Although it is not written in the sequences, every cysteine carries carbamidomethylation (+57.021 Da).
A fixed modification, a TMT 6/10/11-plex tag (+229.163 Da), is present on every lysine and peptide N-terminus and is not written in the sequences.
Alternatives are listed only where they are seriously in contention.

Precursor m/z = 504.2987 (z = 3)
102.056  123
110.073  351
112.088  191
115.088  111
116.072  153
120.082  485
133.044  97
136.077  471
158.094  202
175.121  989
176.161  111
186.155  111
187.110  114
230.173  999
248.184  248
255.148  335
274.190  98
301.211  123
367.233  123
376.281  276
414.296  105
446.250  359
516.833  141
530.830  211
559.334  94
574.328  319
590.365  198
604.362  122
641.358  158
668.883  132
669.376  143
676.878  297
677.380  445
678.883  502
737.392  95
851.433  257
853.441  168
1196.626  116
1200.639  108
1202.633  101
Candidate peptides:
  SELSGKFER | 0.98
Formula: C61[13C]8H113N15[15N]2O20 | Error: +12.3 ppm | Neutral mass: 1509.874 Da
Marked peaks:
* 102.056 = immonium E
* 112.088 = immonium R-NH3
* 120.082 = immonium F
* 158.094 = y1-NH3
* 175.121 = y1
* 230.173 = whole tag
* 446.250 = b2
* 530.830 = b6^2+
* 559.334 = b3
* 604.362 = b7^2+
* 668.883 = b8^2+

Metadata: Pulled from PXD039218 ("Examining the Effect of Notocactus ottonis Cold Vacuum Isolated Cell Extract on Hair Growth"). Protease: trypsin. The fragmentation method was HCD, and the measurements were made on Q Exactive.